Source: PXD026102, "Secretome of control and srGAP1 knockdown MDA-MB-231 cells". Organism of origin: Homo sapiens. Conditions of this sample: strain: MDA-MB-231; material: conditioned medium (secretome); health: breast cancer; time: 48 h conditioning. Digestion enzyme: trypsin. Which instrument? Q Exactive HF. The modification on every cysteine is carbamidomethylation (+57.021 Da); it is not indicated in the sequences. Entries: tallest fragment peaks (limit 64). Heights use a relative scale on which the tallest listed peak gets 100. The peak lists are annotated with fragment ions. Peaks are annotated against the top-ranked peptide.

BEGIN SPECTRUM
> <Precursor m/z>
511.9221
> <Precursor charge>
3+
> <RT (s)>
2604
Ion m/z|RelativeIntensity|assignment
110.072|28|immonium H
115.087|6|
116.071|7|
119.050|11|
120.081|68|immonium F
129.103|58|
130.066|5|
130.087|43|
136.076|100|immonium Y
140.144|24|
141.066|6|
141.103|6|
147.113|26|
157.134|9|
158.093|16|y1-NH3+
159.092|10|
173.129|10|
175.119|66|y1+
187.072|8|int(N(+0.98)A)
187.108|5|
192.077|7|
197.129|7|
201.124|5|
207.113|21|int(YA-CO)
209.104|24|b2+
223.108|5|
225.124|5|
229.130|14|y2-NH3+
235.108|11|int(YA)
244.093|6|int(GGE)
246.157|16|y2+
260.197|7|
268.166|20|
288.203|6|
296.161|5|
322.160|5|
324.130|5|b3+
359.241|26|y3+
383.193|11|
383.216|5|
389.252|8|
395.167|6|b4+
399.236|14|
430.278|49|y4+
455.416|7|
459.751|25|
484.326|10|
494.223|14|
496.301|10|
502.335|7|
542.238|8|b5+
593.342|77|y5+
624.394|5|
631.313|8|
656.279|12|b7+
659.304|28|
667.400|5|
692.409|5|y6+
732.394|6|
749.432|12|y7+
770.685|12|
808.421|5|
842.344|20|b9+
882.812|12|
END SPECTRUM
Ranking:
* AHN(+0.98)AFGGEGVYAIAR	0.99
Chemical formula: C68H100N20O21
Precursor mass error: +4.7 ppm
Share of listed intensity explained: 55%
From protein: Proprotein convertase subtilisin/kexin type 9 (PCSK9, Q8NBP7)
Protein positions: 511-525
Measured neutral mass: 1532.744 Da
Residues the ladder does not order: A1-H2